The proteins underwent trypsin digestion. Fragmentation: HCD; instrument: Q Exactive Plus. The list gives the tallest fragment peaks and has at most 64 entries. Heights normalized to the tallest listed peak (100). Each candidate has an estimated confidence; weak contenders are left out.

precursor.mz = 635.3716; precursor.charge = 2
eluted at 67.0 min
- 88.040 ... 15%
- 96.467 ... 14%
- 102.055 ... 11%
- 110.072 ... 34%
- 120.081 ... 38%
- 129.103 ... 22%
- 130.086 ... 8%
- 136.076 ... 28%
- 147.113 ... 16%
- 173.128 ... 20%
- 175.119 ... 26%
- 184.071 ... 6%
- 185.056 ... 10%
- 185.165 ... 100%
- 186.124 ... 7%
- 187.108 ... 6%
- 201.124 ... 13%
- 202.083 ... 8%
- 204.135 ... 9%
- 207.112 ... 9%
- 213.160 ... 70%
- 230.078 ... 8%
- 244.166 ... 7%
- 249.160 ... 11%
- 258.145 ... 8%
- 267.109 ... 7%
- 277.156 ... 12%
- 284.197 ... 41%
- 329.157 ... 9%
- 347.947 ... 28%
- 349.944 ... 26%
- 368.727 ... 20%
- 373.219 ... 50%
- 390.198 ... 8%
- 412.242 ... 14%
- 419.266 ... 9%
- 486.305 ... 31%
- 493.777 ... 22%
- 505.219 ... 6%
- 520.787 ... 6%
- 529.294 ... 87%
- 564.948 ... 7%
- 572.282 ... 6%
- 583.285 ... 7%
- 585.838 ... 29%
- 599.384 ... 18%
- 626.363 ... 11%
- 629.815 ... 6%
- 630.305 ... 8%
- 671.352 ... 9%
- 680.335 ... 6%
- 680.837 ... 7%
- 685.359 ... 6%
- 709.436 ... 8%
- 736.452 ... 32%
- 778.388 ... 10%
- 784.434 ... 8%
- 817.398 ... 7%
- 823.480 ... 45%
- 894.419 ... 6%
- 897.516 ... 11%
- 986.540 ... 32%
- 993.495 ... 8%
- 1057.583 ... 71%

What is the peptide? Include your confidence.
VIAYSHLLPTR
Probability correct: 99%

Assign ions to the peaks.
| m/z | ion |
|---|---|
| 185.165 | a2 |
| 529.294 | y9²⁺ |
| 1057.583 | y9 |
| 213.160 | b2 |
| 373.219 | y3 |
| 823.480 | y7 |
| 284.197 | b3 |
| 110.072 | imm. H |
| 986.540 | y8 |
| 736.452 | y6 |
| 486.305 | y4 |
| 585.838 | y10²⁺ |
| 136.076 | imm. Y |
| 175.119 | y1 |
| 493.777 | y8²⁺ |
| 368.727 | y6²⁺ |
| 599.384 | y5 |
| 412.242 | y7²⁺ |
| 897.516 | b8 |
| 626.363 | parent-H2O²⁺ |
| 671.352 | b6 |
| 784.434 | b7 |
| 520.787 | y9-NH3²⁺ |